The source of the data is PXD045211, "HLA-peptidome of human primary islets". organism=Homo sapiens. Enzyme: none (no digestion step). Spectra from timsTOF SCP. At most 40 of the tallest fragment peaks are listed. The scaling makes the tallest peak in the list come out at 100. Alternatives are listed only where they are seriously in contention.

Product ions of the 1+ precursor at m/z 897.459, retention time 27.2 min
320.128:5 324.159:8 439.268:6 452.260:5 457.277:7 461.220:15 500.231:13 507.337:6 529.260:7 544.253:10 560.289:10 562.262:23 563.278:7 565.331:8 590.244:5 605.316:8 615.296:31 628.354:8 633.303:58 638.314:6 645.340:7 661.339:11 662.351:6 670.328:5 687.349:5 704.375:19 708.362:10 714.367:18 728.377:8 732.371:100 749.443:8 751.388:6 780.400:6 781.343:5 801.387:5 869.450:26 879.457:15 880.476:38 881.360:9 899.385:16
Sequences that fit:
1. SGMGKTAVF | very high, 99%
Mods: none; Monoisotopic mass: 896.4426 Da; Intensity explained: 53%; Bond coverage: 5 of 8; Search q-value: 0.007; Measured neutral mass: 896.452 Da
Annotation: b5 461.220 | b6-H2O 544.253 | b6 562.262 | y5 565.331 | y6-NH3 605.316 | b7-H2O 615.296 | b7 633.303 | a8 704.375 | b8-H2O 714.367 | b8 732.371 | prec-H2O 879.457